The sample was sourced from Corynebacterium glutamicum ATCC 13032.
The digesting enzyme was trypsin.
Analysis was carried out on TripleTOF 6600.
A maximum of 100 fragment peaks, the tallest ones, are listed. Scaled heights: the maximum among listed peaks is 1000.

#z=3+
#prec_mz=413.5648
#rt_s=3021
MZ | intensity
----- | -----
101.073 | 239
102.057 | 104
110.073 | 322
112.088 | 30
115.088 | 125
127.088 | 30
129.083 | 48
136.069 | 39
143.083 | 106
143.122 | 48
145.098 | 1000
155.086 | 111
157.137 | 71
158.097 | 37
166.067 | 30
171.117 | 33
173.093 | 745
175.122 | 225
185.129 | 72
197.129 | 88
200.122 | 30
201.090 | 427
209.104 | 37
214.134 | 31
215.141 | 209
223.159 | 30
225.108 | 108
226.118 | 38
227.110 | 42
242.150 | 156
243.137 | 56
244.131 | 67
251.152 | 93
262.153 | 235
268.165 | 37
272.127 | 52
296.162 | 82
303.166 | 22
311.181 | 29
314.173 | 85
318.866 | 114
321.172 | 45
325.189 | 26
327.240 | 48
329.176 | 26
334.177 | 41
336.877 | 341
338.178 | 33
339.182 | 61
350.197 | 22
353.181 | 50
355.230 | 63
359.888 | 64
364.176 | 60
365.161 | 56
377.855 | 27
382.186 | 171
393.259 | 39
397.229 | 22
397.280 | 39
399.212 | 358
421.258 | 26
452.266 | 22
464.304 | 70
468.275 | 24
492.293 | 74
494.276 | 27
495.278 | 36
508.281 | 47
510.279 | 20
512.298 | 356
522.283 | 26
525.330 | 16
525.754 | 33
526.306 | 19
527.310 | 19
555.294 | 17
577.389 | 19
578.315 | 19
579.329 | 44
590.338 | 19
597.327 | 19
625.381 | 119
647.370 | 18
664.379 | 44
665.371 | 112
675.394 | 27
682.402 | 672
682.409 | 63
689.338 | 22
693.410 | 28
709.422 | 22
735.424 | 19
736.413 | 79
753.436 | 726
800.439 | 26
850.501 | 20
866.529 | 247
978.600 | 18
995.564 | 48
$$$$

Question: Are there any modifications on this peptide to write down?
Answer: Nope.

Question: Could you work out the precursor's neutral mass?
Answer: 1237.673 Da. Working: subtract the proton mass 1.00728 from the m/z, then multiply by 3.

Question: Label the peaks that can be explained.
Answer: 175.122 -> y(1), 262.153 -> y(2), 399.212 -> y(3), 512.298 -> y(4), 625.381 -> y(5), 682.402 -> y(6), 753.436 -> y(7), 866.529 -> y(8), 995.564 -> y(9), 173.093 -> b(2), 244.131 -> b(3), 382.186 -> y(3)-NH3, 495.278 -> y(4)-NH3, 665.371 -> y(6)-NH3, 735.424 -> y(7)-H2O, 736.413 -> y(7)-NH3, 226.118 -> b(3)-H2O, 145.098 -> a(2), 115.088 -> int(AA-CO), 143.083 -> int(AA), 157.137 -> int(LA-CO), 185.129 -> int(LA), 201.090 -> int(AE), 215.141 -> int(EL-CO), 242.150 -> int(LAG), 243.137 -> int(EL), 251.152 -> int(IH), 272.127 -> int(AAE), 296.162 -> int(AEL-H2O), 314.173 -> int(AEL), 421.258 -> int(GLIH), 102.057 -> E immonium, 110.073 -> H immonium, 112.088 -> R-NH3 immonium

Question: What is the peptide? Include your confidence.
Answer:
#1 TAAELAGLIHSR, probability 99%

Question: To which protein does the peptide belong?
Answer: Glutamyl-tRNA(Gln) amidotransferase subunit A (gatA, Q8NR17), residues 18 to 29.

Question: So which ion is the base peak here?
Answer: The m/z 145.098 peak is a(2), meaning the first 2 residues (TA), charge 1+, minus CO.